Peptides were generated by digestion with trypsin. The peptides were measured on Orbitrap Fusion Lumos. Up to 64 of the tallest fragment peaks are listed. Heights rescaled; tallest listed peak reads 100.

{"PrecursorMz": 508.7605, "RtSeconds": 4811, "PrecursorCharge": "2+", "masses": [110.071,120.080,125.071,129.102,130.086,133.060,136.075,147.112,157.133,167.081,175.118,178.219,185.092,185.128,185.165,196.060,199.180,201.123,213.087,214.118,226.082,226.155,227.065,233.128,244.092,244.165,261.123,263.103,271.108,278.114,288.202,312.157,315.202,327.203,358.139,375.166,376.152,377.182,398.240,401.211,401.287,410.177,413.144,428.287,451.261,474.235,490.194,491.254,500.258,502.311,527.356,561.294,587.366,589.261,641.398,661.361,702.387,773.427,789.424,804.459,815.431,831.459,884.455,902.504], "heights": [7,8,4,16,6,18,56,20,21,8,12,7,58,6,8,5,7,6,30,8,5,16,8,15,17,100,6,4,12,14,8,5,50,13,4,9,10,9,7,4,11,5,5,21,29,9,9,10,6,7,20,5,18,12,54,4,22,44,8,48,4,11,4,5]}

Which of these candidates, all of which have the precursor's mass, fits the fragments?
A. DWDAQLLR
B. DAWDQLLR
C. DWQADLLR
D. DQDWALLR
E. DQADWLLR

Selected: E, DQADWLLR.

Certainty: 99%
Ion assignments:
175.118  y1
288.202  y2
401.287  y3
587.366  y4
702.387  y5
773.427  y6
244.092  b2
884.455  y7-NH3
226.082  b2-H2O
227.065  b2-NH3